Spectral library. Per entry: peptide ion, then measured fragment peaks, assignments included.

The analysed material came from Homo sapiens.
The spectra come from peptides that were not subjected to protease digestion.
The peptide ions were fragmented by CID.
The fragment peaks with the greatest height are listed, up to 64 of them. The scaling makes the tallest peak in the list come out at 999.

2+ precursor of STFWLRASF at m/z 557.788
BEGIN PEAKS
  mz: 151.083, int: 193
  mz: 151.095, int: 187
  mz: 151.117, int: 32
  mz: 166.086, int: 115 (y1)
  mz: 178.243, int: 120
  mz: 178.253, int: 123
  mz: 188.070, int: 206
  mz: 189.086, int: 83 (b2)
  mz: 205.097, int: 249
  mz: 253.117, int: 148 (y2)
  mz: 318.145, int: 329 (b3-H2O)
  mz: 318.180, int: 674
  mz: 324.154, int: 47 (y3)
  mz: 334.154, int: 43 (int. FW)
  mz: 336.154, int: 80 (b3)
  mz: 390.279, int: 38
  mz: 455.296, int: 46
  mz: 457.236, int: 254
  mz: 461.249, int: 80
  mz: 463.747, int: 924 (y7 2+)
  mz: 466.243, int: 165 (b8-H2O 2+)
  mz: 474.270, int: 159
  mz: 475.244, int: 157 (b8 2+)
  mz: 475.749, int: 172 (b8 2+ iso1)
  mz: 480.255, int: 620 (y4)
  mz: 482.777, int: 30
  mz: 494.238, int: 119 (a4)
  mz: 504.223, int: 38 (b4-H2O)
  mz: 509.750, int: 42
  mz: 516.898, int: 42
  mz: 521.291, int: 100
  mz: 522.232, int: 258 (b4)
  mz: 525.250, int: 33
  mz: 527.271, int: 61
  mz: 530.770, int: 94
  mz: 535.271, int: 46
  mz: 535.739, int: 37
  mz: 539.315, int: 33
  mz: 539.547, int: 78
  mz: 539.778, int: 140
  mz: 540.052, int: 121
  mz: 541.354, int: 42
  mz: 542.796, int: 46
  mz: 570.270, int: 85
  mz: 583.778, int: 97
  mz: 588.361, int: 109
  mz: 593.339, int: 722 (y5)
  mz: 599.295, int: 37
  mz: 608.247, int: 30
  mz: 611.668, int: 82
  mz: 617.307, int: 100 (b5-H2O)
  mz: 634.315, int: 40
  mz: 635.317, int: 203 (b5)
  mz: 640.412, int: 265
  mz: 761.405, int: 91 (y6-H2O)
  mz: 779.418, int: 999 (y6)
  mz: 791.417, int: 415 (b6)
  mz: 796.502, int: 967
  mz: 815.937, int: 31
  mz: 862.456, int: 342 (b7)
  mz: 909.425, int: 36
  mz: 909.586, int: 631
  mz: 926.486, int: 554 (y7)
  mz: 949.486, int: 705 (b8)
END PEAKS
How sure: high, 99%

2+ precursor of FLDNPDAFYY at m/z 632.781
BEGIN PEAKS
  mz: 178.242, int: 93
  mz: 178.252, int: 214
  mz: 182.080, int: 40 (y1)
  mz: 226.309, int: 18
  mz: 265.570, int: 17
  mz: 281.673, int: 20
  mz: 328.118, int: 34
  mz: 337.666, int: 20
  mz: 345.143, int: 705 (y2)
  mz: 430.037, int: 23
  mz: 446.193, int: 31
  mz: 450.046, int: 38
  mz: 488.259, int: 24
  mz: 490.229, int: 193 (b4)
  mz: 492.209, int: 234 (y3)
  mz: 511.349, int: 189
  mz: 542.243, int: 33
  mz: 542.742, int: 96
  mz: 574.285, int: 35
  mz: 585.243, int: 101
  mz: 585.332, int: 32
  mz: 587.976, int: 24
  mz: 589.800, int: 22
  mz: 593.753, int: 84
  mz: 594.250, int: 216 (int. PDAFY)
  mz: 614.773, int: 22
  mz: 615.045, int: 27
  mz: 615.091, int: 38
  mz: 615.141, int: 30
  mz: 615.399, int: 162
  mz: 615.506, int: 38
  mz: 616.407, int: 256
  mz: 635.047, int: 67
  mz: 655.699, int: 34
  mz: 672.217, int: 26
  mz: 682.132, int: 30
  mz: 690.989, int: 36
  mz: 742.301, int: 28
  mz: 745.385, int: 31
  mz: 746.575, int: 26
  mz: 746.653, int: 29
  mz: 746.928, int: 22
  mz: 747.054, int: 29
  mz: 773.343, int: 248 (b7)
  mz: 775.329, int: 170 (y6)
  mz: 800.397, int: 27
  mz: 818.407, int: 101
  mz: 822.255, int: 33
  mz: 889.366, int: 24 (y7)
  mz: 903.381, int: 26 (b8-NH3)
  mz: 920.413, int: 999 (b8)
  mz: 974.317, int: 24
  mz: 1006.415, int: 34
  mz: 1066.454, int: 39 (b9-NH3)
  mz: 1083.476, int: 761 (b9)
END PEAKS
How sure: high, 99%

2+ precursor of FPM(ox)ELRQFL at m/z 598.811
BEGIN PEAKS
  mz: 178.250, int: 207
  mz: 217.133, int: 49 (a2)
  mz: 219.076, int: 104
  mz: 231.097, int: 49
  mz: 245.127, int: 24 (b2)
  mz: 279.169, int: 22 (y2)
  mz: 315.108, int: 28
  mz: 322.164, int: 21
  mz: 344.180, int: 23
  mz: 389.217, int: 26 (y3-H2O)
  mz: 395.313, int: 29
  mz: 413.323, int: 31
  mz: 427.728, int: 25
  mz: 430.332, int: 23
  mz: 431.302, int: 23
  mz: 431.333, int: 87
  mz: 432.274, int: 30
  mz: 445.730, int: 24
  mz: 459.727, int: 153 (b7 2+)
  mz: 476.749, int: 57 (y7 2+)
  mz: 487.266, int: 66
  mz: 493.277, int: 109 (y8-CH4SO 2+)
  mz: 501.262, int: 29
  mz: 515.734, int: 21
  mz: 516.271, int: 25 (y8-H2O 2+)
  mz: 519.199, int: 28
  mz: 519.263, int: 358
  mz: 521.204, int: 28 (b4)
  mz: 524.258, int: 49 (b8-H2O 2+)
  mz: 524.753, int: 27 (b8-NH3 2+)
  mz: 525.275, int: 653 (y8 2+)
  mz: 525.818, int: 24
  mz: 533.261, int: 267 (b8 2+)
  mz: 542.267, int: 26
  mz: 558.299, int: 29
  mz: 562.373, int: 162
  mz: 563.328, int: 170 (y4)
  mz: 566.809, int: 999 (p-CH4SO 2+)
  mz: 567.237, int: 32
  mz: 567.258, int: 21
  mz: 572.217, int: 22
  mz: 572.710, int: 22
  mz: 576.300, int: 26
  mz: 580.385, int: 171
  mz: 580.727, int: 82
  mz: 581.224, int: 94
  mz: 623.400, int: 21
  mz: 634.288, int: 25 (b5)
  mz: 642.273, int: 66
  mz: 646.158, int: 26
  mz: 652.835, int: 27
  mz: 653.315, int: 28
  mz: 660.283, int: 82
  mz: 676.413, int: 116 (y5)
  mz: 790.390, int: 99 (b6)
  mz: 805.455, int: 191 (y6)
  mz: 888.495, int: 72 (y7-CH4SO)
  mz: 915.432, int: 51
  mz: 918.448, int: 103 (b7)
  mz: 943.368, int: 92
  mz: 948.383, int: 22
  mz: 952.489, int: 196 (y7)
  mz: 960.402, int: 174
  mz: 1030.459, int: 66
END PEAKS
How sure: high, 99%

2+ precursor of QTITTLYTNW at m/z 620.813
BEGIN PEAKS
  mz: 178.249, int: 999
  mz: 188.071, int: 60
  mz: 195.990, int: 68
  mz: 205.096, int: 116 (y1)
  mz: 244.919, int: 63
  mz: 274.619, int: 69
  mz: 286.563, int: 71
  mz: 286.767, int: 63
  mz: 298.736, int: 83
  mz: 301.980, int: 69
  mz: 319.140, int: 98 (y2)
  mz: 401.671, int: 81
  mz: 420.186, int: 454 (y3)
  mz: 453.017, int: 65
  mz: 457.156, int: 74
  mz: 481.748, int: 112
  mz: 498.373, int: 400
  mz: 504.273, int: 84
  mz: 510.257, int: 74
  mz: 518.268, int: 377
  mz: 524.234, int: 97
  mz: 566.377, int: 75
  mz: 574.091, int: 134
  mz: 583.250, int: 790 (y4)
  mz: 584.386, int: 101
  mz: 600.121, int: 111
  mz: 602.397, int: 303
  mz: 602.727, int: 87
  mz: 602.802, int: 402
  mz: 603.298, int: 471
  mz: 603.792, int: 110
  mz: 605.911, int: 109
  mz: 638.813, int: 79
  mz: 640.366, int: 225 (b6-H2O)
  mz: 641.418, int: 151
  mz: 658.377, int: 394 (b6)
  mz: 673.779, int: 129
  mz: 686.106, int: 250
  mz: 717.387, int: 133
  mz: 797.371, int: 95 (y6)
  mz: 803.427, int: 151 (b7-H2O)
  mz: 815.423, int: 152
  mz: 821.437, int: 512 (b7)
  mz: 1035.534, int: 505
  mz: 1036.529, int: 546 (b9)
  mz: 1110.554, int: 130
END PEAKS
How sure: high, 99%

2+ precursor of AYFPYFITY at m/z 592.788
BEGIN PEAKS
  mz: 178.242, int: 62
  mz: 178.252, int: 111
  mz: 182.081, int: 27 (y1)
  mz: 207.113, int: 18 (a2)
  mz: 215.138, int: 103 (int. IT)
  mz: 235.107, int: 46 (b2)
  mz: 283.128, int: 202 (y2)
  mz: 285.009, int: 48
  mz: 301.139, int: 26
  mz: 337.153, int: 83
  mz: 355.069, int: 630
  mz: 371.101, int: 26
  mz: 382.175, int: 150 (b3)
  mz: 390.278, int: 106
  mz: 396.211, int: 440 (y3)
  mz: 408.288, int: 422
  mz: 421.171, int: 52
  mz: 425.287, int: 43
  mz: 426.299, int: 999
  mz: 447.259, int: 128
  mz: 506.483, int: 23
  mz: 541.131, int: 21
  mz: 541.911, int: 19
  mz: 543.280, int: 148 (y4)
  mz: 547.354, int: 17
  mz: 556.265, int: 28
  mz: 557.205, int: 20
  mz: 557.341, int: 108
  mz: 562.902, int: 20
  mz: 567.798, int: 19
  mz: 568.401, int: 52
  mz: 568.710, int: 19
  mz: 570.227, int: 136
  mz: 574.336, int: 62
  mz: 574.774, int: 47
  mz: 575.352, int: 701
  mz: 575.403, int: 18
  mz: 595.926, int: 24
  mz: 601.949, int: 50
  mz: 602.004, int: 16
  mz: 608.259, int: 21
  mz: 609.291, int: 22
  mz: 612.023, int: 19
  mz: 616.169, int: 19
  mz: 638.432, int: 23
  mz: 642.291, int: 233 (b5)
  mz: 652.637, int: 46
  mz: 654.174, int: 21
  mz: 662.009, int: 23
  mz: 662.071, int: 38
  mz: 684.574, int: 18
  mz: 685.140, int: 20
  mz: 706.340, int: 23 (y5)
  mz: 739.364, int: 188
  mz: 763.363, int: 132
  mz: 777.391, int: 23
  mz: 789.359, int: 866 (b6)
  mz: 803.396, int: 499 (y6)
  mz: 810.300, int: 22
  mz: 902.443, int: 405 (b7)
  mz: 950.463, int: 49 (y7)
  mz: 1003.490, int: 278 (b8)
  mz: 1018.455, int: 21
  mz: 1020.538, int: 19
END PEAKS
How sure: high, 99%